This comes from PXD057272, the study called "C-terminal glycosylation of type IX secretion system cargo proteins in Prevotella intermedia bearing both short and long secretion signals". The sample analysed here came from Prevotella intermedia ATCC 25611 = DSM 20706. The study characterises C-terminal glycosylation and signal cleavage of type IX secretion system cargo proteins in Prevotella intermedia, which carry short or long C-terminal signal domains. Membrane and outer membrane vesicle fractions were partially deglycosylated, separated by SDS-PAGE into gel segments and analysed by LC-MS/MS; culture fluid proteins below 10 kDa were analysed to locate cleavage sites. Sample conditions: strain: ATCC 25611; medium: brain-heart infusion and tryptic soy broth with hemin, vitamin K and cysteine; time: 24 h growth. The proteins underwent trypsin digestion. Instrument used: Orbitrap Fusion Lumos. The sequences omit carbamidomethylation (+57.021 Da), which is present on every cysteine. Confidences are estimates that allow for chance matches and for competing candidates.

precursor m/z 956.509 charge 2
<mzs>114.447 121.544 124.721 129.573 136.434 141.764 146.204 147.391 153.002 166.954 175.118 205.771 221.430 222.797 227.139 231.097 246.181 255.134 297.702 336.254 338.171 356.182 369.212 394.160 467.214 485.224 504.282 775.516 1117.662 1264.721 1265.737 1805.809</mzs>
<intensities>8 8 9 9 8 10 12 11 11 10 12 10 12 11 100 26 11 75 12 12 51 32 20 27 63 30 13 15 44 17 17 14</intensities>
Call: [Delta:H(2)C(2)]-DITEYFPSAILQYVVK 0.40
Peak identities: 227.139 [a(2)]; 231.097 [TE internal]; 246.181 [y(2)]; 255.134 [b(2)]; 338.171 [b(3)-H2O]; 356.182 [b(3)]; 369.212 [PSAI internal]; 394.160 [TEY internal]; 467.214 [b(4)-H2O]; 485.224 [b(4)]; 504.282 [LQYV internal]; 1117.662 [y(10)]; 1264.721 [y(11)]